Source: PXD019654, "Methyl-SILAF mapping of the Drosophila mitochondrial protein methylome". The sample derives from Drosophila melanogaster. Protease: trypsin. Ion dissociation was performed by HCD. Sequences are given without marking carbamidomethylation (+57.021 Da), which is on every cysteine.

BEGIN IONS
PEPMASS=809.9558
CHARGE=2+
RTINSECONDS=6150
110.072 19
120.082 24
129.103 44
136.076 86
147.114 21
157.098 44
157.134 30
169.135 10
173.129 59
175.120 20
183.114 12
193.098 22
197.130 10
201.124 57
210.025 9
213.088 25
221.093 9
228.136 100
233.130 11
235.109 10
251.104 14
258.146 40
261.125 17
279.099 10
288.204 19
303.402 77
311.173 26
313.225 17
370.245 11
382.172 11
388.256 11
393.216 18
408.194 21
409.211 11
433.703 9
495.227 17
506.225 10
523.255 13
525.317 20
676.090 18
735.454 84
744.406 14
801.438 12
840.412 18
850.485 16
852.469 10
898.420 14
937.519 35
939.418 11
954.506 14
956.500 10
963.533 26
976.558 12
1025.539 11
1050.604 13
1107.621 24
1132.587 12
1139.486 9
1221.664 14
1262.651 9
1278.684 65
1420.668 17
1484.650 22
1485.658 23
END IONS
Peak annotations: immonium H (110.072) | a2 (129.103) | y1 (147.114) | b2 (157.098) | b3 (228.136) | GLS internal (258.146) | y3-H2O (370.245) | y3 (388.256) | y4 (525.317) | y6 (735.454) | prec-NH3(2+) (801.438) | y7 (850.485) | y8 (937.519) | y9 (1050.604) | y10 (1107.621) | y11 (1221.664) | y12 (1278.684)
Ranked matches:
1) GVAIGNGLSDPLHQLK | very high, 99%
Chemical formula: C71H119N21O22 | Precursor error: +8.1 ppm | Share of listed intensity explained: 38% | Backbone bonds with an ion: 12 of 15 | Species: Drosophila melanogaster | Precursor neutral mass: 1617.897 Da | Residues the ladder does not order: G1-V2, P11-L12, Q14-L15